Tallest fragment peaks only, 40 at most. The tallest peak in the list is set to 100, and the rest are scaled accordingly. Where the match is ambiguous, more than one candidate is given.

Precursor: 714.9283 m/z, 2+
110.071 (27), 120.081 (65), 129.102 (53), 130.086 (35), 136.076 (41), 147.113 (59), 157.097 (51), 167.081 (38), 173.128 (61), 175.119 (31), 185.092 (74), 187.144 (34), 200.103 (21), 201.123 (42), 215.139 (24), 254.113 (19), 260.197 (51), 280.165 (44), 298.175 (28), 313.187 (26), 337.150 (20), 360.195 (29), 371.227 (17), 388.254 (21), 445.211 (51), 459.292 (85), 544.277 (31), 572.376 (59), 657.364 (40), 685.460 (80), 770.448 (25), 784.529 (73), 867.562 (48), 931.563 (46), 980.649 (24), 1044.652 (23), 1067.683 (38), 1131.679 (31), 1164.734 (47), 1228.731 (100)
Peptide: ISPSLM[Oxidation]VLIAQIK
Posterior probability: 0.99
PTMs: oxidation on M6
Chemical formula: C65H117N15O18S
Calculated monoisotopic mass: 1427.8422 Da
Cleavages seen: 11 of 12
Measured neutral mass: 1427.842 Da
Stretches of unproven order: I1-S2
Peak labels:
129.102 → y1-H2O
130.086 → y1-NH3
147.113 → y1
157.097 → internal-SP-CO
167.081 → internal-SP-H2O
173.128 → a2
185.092 → internal-SP
200.103 → internal-AQ
201.123 → b2
260.197 → y2
280.165 → b3-H2O
298.175 → b3
313.187 → internal-IAQ
360.195 → internal-LM[Oxidation]V
371.227 → y3-NH3
388.254 → y3
445.211 → internal-PSLM[Oxidation]
459.292 → y4
544.277 → internal-PSLM[Oxidation]V
572.376 → y5
657.364 → internal-PSLM[Oxidation]VL
685.460 → y6
784.529 → y7
867.562 → y8-CH4SO
931.563 → y8
980.649 → y9-CH4SO
1044.652 → y9
1067.683 → y10-CH4SO
1131.679 → y10
1164.734 → y11-CH4SO
1228.731 → y11

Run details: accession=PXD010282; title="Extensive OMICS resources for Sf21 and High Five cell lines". Organisms in this study: Spodoptera frugiperda and Trichoplusia ni. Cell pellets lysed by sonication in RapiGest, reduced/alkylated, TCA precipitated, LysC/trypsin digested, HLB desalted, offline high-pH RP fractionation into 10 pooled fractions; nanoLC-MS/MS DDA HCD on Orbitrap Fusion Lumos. Digestion enzyme: trypsin. Fragment m/z values are singly charged equivalents where a charge could be assigned, and as recorded otherwise.